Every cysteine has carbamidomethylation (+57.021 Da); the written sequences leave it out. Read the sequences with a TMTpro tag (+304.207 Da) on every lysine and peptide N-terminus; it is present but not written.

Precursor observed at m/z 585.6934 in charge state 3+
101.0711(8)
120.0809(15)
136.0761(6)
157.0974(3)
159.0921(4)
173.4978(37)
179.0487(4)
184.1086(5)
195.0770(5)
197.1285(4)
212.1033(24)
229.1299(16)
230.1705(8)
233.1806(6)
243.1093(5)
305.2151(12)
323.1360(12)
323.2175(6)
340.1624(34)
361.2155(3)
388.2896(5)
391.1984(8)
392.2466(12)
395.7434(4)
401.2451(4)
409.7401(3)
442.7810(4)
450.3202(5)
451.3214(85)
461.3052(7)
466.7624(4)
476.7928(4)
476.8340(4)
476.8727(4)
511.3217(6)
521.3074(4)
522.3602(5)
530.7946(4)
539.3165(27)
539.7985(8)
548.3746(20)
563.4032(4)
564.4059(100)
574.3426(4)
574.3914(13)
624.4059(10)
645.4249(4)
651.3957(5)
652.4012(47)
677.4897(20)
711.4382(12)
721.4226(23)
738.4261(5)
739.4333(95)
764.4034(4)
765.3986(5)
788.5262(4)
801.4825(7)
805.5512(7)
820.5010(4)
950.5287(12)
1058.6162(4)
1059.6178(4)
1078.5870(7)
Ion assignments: y1 451.32; y2 564.41; y3 677.49; y4 805.55; b1 392.25; b2 539.32; b3 652.40; b4 739.43; b6 950.53; b7 1078.59; y4-NH3 788.53; b2-H2O 521.31; b4-H2O 721.42; a2 511.32; a3 624.41; a4 711.44; PN-CO internal 184.11; PN internal 212.10; NQ internal 243.11; PNQ internal 340.16; immonium Q 101.07; immonium F 120.08; whole tag 305.22
Proposed peptide: SFLSPNQILK - firm
Molecular formula: C69[13C]14H137N15[15N]4O21
Source protein: ATP synthase peripheral stalk subunit OSCP, mitochondrial (Atp5po, Q9DB20)
Protein positions: 163-172
Precursor neutral mass: 1754.058 Da
Stretches of unproven order: P5-N6

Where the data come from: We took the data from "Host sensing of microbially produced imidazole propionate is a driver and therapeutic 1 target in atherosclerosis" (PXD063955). The specimen is from Mus musculus. Cells lysed in 2% SDS/TCEP buffer with protease and phosphatase inhibitors, boiled, clarified; protein digested and analysed by LC-MS/MS on an Orbitrap Fusion, likely isobaric-labelled multiplexes with peptide fractions. For digestion, trypsin was used. The peptide ions were fragmented by HCD; the mass spectrometer was Orbitrap Fusion.